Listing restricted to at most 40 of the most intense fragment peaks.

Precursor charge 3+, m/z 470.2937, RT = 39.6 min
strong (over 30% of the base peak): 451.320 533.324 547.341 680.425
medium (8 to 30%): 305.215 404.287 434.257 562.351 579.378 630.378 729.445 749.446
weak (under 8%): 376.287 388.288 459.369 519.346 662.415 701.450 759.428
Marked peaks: y1+ +K(tmtpro) at 451.320, y2+ +Q at 579.378, y3+ +T at 680.425, b1+ +(tmtpro)-V at 404.287, b2+ +E at 533.324, b3+ +P at 630.378, b4+ +V at 729.445, y2-NH3+ at 562.351, y3-H2O+ at 662.415, a1+ at 376.287, a4+ at 701.450, tag ion at 305.215
Putative IDs:
#1 (tmtpro)-VEPVTQK(tmtpro)	99%
Mods: a TMTpro tag on the N-terminus and a TMTpro tag on K7
Calculated mass: 1407.8583 Da
Backbone bonds with an ion: 6 of 6
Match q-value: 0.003
Protein: Band 4.1-like protein 2 (EPB41L2, O43491)
Location: 726-732
Species: Homo sapiens

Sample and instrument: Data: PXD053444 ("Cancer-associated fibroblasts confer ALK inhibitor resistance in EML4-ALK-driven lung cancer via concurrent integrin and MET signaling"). The sample material stems from Homo sapiens. The study asks how cancer-associated fibroblasts make EML4-ALK-driven non-small cell lung cancer cells resistant to ALK kinase inhibitors. Cell-type-specific labelling with amino acid precursors (CTAP) was combined with TMTpro 16-plex expression proteomics to compare cancer cells in monoculture and in coculture with fibroblasts, treated with vehicle (DMSO) or an ALK inhibitor, with 4 replicates each. All runs here are high-pH fractions of one multiplexed pool. Conditions of this sample: run type: fraction series; extract: whole proteome (no phospho-enrichment); tmt channels: vehicle (DMSO) or ALK inhibitor (AL1), monoculture or coculture with fibroblasts, 4 replicates each; fraction: 14. The digestion used trypsin. The data come from Q Exactive.